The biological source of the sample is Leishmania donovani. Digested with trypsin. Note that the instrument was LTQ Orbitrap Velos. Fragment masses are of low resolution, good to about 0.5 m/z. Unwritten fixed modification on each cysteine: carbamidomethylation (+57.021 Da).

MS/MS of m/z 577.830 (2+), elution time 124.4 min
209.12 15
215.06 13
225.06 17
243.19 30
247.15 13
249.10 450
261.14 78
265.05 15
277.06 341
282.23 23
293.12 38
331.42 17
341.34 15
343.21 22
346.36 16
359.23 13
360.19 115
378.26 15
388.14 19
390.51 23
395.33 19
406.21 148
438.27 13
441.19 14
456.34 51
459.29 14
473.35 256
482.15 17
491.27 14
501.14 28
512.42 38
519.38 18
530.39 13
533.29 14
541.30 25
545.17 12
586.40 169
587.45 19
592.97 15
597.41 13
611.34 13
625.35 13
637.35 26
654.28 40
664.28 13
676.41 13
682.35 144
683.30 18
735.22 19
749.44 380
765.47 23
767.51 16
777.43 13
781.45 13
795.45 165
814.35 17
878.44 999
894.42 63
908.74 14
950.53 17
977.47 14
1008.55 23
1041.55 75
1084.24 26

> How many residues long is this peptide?
Peptide length = 9 residues.

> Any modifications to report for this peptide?
No modifications to list.

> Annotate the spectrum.
261.14 → y_2+
360.19 → y_3+
473.35 → y_4+
586.40 → y_5+
749.44 → y_6+
878.44 → y_7+
1041.55 → y_8+
277.06 → b_2+
406.21 → b_3+
682.35 → b_5+
795.45 → b_6+
894.42 → b_7+
1008.55 → b_8+
243.19 → y_2-H2O+
343.21 → y_3-NH3+
456.34 → y_4-NH3+
512.42 → y_8-H2O++
249.10 → a_2+
541.30 → a_4+
654.28 → a_5+
587.45 → y_5+ isotope
683.30 → b_5+ isotope

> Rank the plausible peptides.
1. LYEYLLVNK | high